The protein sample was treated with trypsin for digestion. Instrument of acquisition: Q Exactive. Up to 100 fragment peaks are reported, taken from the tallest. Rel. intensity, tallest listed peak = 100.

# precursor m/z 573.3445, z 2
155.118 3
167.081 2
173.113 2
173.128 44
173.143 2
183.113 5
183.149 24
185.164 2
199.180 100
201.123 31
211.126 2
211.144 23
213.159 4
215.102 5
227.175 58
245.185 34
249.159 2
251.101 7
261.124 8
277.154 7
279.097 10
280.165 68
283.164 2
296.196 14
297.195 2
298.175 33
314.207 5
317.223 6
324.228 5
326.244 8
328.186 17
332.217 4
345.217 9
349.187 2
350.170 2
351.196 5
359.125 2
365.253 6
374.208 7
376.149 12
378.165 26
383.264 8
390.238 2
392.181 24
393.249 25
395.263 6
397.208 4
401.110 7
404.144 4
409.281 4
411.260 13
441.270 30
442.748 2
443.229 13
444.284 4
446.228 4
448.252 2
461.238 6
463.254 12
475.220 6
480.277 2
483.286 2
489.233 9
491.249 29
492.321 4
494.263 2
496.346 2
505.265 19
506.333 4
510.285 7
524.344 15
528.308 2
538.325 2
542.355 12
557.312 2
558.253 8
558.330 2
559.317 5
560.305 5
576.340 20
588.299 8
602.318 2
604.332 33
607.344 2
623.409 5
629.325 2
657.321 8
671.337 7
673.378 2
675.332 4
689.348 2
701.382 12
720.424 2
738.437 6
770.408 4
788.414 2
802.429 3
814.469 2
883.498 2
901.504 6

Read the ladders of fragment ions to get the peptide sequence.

The precursor's neutral mass is 1144.674 Da, given m/z 573.3445 and charge 2+.

Beginning at water plus a proton (19.018), read the y ions from the C-terminus:
y2 245.185: +226.167 = a gap consistent with L/I + L/I
y3 332.217: +87.032 = S
y5 542.355: +210.138 = maybe L/I + P; order not shown
MH+ - last y ion: 603.33 = a stretch that the mass alone does not identify

Series: b; read from: N-terminus; start: a proton (1.007):
b2 227.175: +226.168 = a gap consistent with L/I + L/I
b3 326.244: +99.069 = V
b4 441.270: +115.026 = D
b5 604.332: +163.062 = Y
b6 701.382: +97.050 = P
b7 814.469: +113.087 = L/I
b8 901.504: +87.035 = S
Between the last b ion and the whole peptide (MH+ - H2O): 226.17 = a gap consistent with L/I + L/I

From these steps alone: <gap 226.168>VDYPLS<gap 226.167>. Any L could be I.

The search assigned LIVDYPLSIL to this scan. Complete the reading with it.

226.168 = LI (calculated 226.168)
226.167 = IL (calculated 226.168)
Calculated mass 1144.674 Da; observed 1144.674 Da.

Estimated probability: 0.99
Peak labels: [(199.180, "a_2"), (227.175, "b_2"), (245.185, "y_2"), (280.165, "internal PLS-H2O"), (298.175, "internal PLS"), (314.207, "y_3-H2O"), (326.244, "b_3"), (328.186, "internal IVD"), (332.217, "y_3"), (374.208, "internal YPL"), (376.149, "internal DYP"), (378.165, "internal VDY"), (411.260, "internal PLSI"), (441.270, "b_4"), (461.238, "internal YPLS"), (475.220, "internal VDYP"), (489.233, "internal DYPL"), (491.249, "internal IVDY"), (524.344, "y_5-H2O"), (542.355, "y_5"), (576.340, "a_5"), (604.332, "b_5"), (701.382, "b_6"), (802.429, "y_7-H2O"), (814.469, "b_7"), (883.498, "b_8-H2O"), (901.504, "b_8")]